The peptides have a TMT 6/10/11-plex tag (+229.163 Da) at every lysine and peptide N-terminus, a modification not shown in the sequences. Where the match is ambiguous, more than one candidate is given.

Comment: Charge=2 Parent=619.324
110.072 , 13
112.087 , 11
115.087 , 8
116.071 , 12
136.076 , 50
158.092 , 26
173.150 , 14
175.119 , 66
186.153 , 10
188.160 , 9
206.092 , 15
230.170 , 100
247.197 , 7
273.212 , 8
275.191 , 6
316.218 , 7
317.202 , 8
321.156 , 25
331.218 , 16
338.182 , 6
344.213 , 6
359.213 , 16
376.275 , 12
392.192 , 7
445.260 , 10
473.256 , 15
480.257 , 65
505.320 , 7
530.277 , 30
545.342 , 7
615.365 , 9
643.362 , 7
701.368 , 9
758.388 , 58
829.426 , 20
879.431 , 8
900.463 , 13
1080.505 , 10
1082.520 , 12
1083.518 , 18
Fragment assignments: 112.087 -> immonium R-NH3, 136.076 -> immonium Y, 158.092 -> y1-NH3, 175.119 -> y1, 230.170 -> intact tag, 321.156 -> y2-NH3, 331.218 -> a1, 338.182 -> y2, 359.213 -> b1, 392.192 -> y3-NH3, 445.260 -> a2, 473.256 -> b2, 480.257 -> y4, 530.277 -> b3, 615.365 -> a4, 643.362 -> b4, 758.388 -> b5, 829.426 -> b6, 879.431 -> y8, 900.463 -> b7
Likeliest peptide: ENGIDAAYR (prob. 99%)
Molecular formula: C50[13C]4H85N14[15N]O18
Calculated monoisotopic mass: 1236.6302 Da
Intensity explained: 74%
Cleavages seen: 8 of 8
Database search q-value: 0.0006
Specificity: one end was not made by the enzyme

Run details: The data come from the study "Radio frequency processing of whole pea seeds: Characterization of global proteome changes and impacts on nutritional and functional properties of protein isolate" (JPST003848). This one is from Lathyrus oleraceus subsp. oleraceus. Sample details: material: seed protein isolate. enzyme=trypsin. The measurements used Q Exactive as the mass spectrometer and HCD for fragmentation.